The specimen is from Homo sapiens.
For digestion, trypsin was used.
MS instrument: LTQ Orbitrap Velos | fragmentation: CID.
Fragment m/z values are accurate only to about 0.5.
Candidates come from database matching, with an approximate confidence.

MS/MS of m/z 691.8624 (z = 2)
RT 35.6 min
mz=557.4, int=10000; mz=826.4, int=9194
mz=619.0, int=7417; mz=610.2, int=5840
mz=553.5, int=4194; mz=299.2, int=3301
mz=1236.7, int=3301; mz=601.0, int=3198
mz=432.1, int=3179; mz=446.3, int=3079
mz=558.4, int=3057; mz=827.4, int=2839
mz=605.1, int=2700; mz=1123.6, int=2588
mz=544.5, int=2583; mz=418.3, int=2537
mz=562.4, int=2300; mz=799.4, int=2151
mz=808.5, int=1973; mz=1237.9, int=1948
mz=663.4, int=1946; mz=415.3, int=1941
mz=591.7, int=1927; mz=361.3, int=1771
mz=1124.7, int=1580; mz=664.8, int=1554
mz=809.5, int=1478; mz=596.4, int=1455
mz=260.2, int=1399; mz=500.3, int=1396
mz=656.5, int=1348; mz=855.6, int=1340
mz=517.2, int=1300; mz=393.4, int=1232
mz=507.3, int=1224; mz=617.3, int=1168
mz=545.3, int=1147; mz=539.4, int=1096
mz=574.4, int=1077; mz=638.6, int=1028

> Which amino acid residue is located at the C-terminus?
The residue is lysine (K).

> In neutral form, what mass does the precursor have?
1381.710 Da, which is the difference m/z − 1.00728 multiplied by 2.

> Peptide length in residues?
13 amino acid residues.

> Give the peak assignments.
446.3 (y4); 574.4 (y5 +K); 361.3 (y6++ +F); 663.4 (y12++); 809.5 (b8); 1236.7 (b12); 299.2 (y3-H2O); 557.4 (y5-NH3); 260.2 (b3 or y2); 553.5 (y10-H2O++ or b11-H2O++); 562.4 (y10++ or b11++); 619.0 (b12++ or y11-H2O++); 1123.6 (b11 or y10); 558.4 (y5-NH3 iso1); 1237.9 (b12 iso1)

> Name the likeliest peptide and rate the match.
GAMMSIAFKEGLK
Estimated confidence: 0.99
Alternatives: -